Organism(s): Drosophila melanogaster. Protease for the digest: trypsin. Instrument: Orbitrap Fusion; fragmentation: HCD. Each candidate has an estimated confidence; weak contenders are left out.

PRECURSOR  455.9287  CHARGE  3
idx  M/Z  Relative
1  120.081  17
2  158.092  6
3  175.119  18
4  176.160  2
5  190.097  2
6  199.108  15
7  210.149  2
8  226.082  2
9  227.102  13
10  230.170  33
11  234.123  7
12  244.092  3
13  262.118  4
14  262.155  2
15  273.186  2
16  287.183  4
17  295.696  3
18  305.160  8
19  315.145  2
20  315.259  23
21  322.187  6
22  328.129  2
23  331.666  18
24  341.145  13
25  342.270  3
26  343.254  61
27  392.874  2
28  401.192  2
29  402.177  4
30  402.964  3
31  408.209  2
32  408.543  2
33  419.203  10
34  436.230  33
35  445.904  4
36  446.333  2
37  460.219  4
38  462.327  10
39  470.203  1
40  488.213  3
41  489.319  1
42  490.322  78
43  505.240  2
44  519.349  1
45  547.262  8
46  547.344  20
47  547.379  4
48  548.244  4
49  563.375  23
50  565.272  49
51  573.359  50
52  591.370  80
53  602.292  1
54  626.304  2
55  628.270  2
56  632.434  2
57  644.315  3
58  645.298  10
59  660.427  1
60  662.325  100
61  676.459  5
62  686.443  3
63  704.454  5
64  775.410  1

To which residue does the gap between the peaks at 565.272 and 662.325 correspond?
The residue mass of proline (P) is 97.053, which matches the gap of 97.053.

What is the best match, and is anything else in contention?
[TMT6plex]-IFTLPENFR - high, 99%

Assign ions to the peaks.
immonium F 120.081 | y1-NH3+ 158.092 | y1+ 175.119 | int PE-CO 199.108 | int EN-H2O 226.082 | int PE 227.102 | tag ion 230.170 | int NF-CO 234.123 | int EN 244.092 | int NF 262.118 | y2-NH3+ 305.160 | a1+ 315.259 | y2+ 322.187 | y5++ 331.666 | int PEN 341.145 | b1+ 343.254 | y3-NH3+ 419.203 | y3+ 436.230 | a2+ 462.327 | int PENF 488.213 | b2+ 490.322 | y4-H2O+ 547.262 | y4-NH3+ 548.244 | a3+ 563.375 | y4+ 565.272 | b3-H2O+ 573.359 | b3+ 591.370 | y5-H2O+ 644.315 | y5-NH3+ 645.298 | y5+ 662.325 | a4+ 676.459 | b4-H2O+ 686.443 | b4+ 704.454 | y6+ 775.410

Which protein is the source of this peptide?
Persulfide dioxygenase ETHE1, mitochondrial (CG30022;CG30023, Q86PD3), residues 206 to 214.